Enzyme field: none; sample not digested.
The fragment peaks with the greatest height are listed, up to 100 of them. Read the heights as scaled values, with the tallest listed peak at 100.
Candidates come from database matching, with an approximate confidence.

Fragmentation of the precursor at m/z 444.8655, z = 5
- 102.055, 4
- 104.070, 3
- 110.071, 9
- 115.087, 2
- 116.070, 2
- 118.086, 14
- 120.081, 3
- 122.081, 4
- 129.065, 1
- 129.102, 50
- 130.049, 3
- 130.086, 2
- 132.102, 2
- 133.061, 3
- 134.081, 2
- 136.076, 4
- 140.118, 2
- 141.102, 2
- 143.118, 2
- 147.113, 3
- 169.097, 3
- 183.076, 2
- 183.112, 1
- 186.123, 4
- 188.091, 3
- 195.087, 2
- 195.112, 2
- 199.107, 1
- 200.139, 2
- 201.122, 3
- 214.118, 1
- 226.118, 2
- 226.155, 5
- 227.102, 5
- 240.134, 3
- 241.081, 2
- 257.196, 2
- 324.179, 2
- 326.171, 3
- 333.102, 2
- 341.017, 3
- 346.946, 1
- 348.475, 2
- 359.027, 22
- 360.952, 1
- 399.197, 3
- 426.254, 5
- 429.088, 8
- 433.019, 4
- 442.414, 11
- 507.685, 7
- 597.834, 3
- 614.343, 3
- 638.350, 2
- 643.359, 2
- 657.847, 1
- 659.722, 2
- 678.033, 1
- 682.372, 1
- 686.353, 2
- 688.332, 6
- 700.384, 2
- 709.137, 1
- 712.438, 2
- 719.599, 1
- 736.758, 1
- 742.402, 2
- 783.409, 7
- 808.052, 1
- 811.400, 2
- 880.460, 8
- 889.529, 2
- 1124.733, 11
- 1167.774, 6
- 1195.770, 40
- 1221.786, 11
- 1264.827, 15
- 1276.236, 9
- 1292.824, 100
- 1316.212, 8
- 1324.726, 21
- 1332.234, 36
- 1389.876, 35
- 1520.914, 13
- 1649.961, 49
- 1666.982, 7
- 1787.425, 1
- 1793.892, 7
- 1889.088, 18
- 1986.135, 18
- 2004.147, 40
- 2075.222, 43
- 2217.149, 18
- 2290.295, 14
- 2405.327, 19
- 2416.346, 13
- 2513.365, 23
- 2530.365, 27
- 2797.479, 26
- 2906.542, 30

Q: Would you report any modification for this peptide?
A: Nope.

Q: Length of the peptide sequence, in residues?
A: Peptide length = 19 residues.

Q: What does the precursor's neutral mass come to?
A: 2219.291 Da, i.e. (m/z − 1.00728) × 5.

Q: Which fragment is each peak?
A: b(11) (1292.824) | b(14) (1649.961) | b(10) (1195.770) | b(17) (2004.147) | b(12) (1389.876) | b(17)-18 (1986.135) | a(11) (1264.827) | y(1) (118.086) | b(13) (1520.914) | b(9) (1124.733) | a(10) (1167.774) | immonium E (102.055) | PEV internal (326.171) | y(6) (700.384) | b(15)^2+ (889.529) | y(6)-18 (682.372)

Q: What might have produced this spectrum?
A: KRLRKAKKDAPPMEKPEVV
Assignment confidence: almost certain
Could also be: none in contention

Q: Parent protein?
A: Small ribosomal subunit protein uS19 (RPS15, Q56K10), residues 58 to 76.

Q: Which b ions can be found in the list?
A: b9, b10, b11, b12, b13, b14, b15 and b17.